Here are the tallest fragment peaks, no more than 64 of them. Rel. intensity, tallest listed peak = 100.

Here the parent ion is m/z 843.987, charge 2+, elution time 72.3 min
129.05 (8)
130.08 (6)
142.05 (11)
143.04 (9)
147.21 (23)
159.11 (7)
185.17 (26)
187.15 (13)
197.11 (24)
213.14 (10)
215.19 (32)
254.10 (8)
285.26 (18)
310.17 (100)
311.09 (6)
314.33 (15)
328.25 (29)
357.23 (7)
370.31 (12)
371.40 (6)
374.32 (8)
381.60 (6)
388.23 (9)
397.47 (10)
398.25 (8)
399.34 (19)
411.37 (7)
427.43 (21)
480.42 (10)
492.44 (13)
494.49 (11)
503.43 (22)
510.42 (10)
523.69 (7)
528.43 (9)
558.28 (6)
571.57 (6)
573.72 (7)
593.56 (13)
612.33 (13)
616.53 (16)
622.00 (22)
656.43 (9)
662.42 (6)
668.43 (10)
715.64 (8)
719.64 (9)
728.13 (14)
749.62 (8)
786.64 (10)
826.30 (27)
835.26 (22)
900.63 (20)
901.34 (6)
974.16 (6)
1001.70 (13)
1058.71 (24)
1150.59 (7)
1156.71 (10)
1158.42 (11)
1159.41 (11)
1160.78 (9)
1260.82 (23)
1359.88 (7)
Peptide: ITIVTTGTNAVIDQIK (firm)
Share of listed intensity explained: 51%
Cleavages seen: 13 of 15
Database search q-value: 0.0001
Protein: Acetolactate synthase small subunit (ilvN, A0A1S1P219)
Location: 64-79
Organism: Methylorubrum extorquens
Stretches of unproven order: I1-T2, Q14-I15
Assignments:
147.21: y1
388.23: y3
503.43: y4
616.53: y5
715.64: y6
786.64: y7
900.63: y8
1001.70: y9
1058.71: y10
1260.82: y12
1359.88: y13
215.19: b2
328.25: b3
427.43: b4
528.43: b5
370.31: y3-H2O
571.57: y11-H2O++
310.17: b3-H2O
510.42: b5-H2O
668.43: b7-H2O
187.15: a2
399.34: a4
835.26: precursor-H2O++

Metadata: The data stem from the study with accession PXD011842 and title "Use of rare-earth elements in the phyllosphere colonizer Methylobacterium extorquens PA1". Sample source (organism): Methylorubrum extorquens PA1. Sample details: strain: PA1; material: bacterial cells. The proteins underwent trypsin digestion. Instrument used: Orbitrap Fusion. Fragmentation used: HCD. MS2 resolution: low (0.5 m/z tolerance).